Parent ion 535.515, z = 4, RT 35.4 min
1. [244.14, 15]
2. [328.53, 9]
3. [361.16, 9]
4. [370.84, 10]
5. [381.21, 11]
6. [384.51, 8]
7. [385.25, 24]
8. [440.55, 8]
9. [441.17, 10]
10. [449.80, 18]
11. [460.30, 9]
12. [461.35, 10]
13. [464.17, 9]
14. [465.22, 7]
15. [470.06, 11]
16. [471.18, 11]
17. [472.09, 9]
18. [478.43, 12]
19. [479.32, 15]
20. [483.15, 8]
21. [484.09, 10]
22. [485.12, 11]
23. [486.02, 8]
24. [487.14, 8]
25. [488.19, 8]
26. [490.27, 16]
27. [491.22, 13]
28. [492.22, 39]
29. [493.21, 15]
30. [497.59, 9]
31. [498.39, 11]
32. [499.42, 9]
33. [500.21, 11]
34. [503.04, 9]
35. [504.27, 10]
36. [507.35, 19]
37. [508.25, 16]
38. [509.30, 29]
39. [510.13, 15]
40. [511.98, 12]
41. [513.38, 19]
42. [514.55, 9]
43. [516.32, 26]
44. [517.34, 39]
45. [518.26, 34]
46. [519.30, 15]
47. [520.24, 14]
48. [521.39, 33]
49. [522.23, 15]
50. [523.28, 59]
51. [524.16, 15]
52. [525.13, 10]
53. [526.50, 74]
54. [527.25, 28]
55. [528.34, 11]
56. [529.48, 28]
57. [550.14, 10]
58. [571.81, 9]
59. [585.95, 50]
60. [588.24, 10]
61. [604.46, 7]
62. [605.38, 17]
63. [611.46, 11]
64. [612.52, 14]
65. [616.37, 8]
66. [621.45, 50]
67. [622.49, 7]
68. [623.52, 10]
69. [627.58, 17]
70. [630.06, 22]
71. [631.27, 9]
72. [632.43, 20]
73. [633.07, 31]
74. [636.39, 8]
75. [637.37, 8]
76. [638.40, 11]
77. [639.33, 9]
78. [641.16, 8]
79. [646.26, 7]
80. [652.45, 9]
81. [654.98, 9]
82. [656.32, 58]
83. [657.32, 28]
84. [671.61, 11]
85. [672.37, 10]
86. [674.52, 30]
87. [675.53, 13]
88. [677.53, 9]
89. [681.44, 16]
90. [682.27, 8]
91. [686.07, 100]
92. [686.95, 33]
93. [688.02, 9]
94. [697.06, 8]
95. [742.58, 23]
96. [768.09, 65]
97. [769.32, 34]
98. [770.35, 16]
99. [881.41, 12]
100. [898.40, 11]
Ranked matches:
* PEQHIYIC[+57.0215]EAELFQHPK, probability 99%
Modifications: carbamidomethylation on C8 | Matched intensity: 32% | Cleavages seen: 10 of 16 | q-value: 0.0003 | Specificity: one end was not made by the enzyme
Peak assignments:
| m/z | ion |
|---|---|
| 686.07 | b11^2+ or y11^2+ |
| 768.09 | y12^2+ |
| 656.32 | y5 |
| 621.45 | b10^2+ |
| 585.95 | b9^2+ |
| 492.22 | b4 |
| 521.39 | b8^2+ |
| 509.30 | y4 |
| 657.32 | y5 M+1 |
| 742.58 | b12^2+ |
| 630.06 | y10^2+ |
| 244.14 | y2 |
| 493.21 | b4 M+1 |
| 881.41 | b7 |
| 381.21 | y3 |
| 898.40 | y7 |
| 588.24 | b5-NH3 |

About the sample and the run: Experimental condition: run type: standard; material: synthetic tryptic peptide pool. Measured on Orbitrap Fusion ETD (CID). Low-resolution MS/MS; allow 0.5 m/z on fragment masses. No biological sample was used; the peptides were synthesised.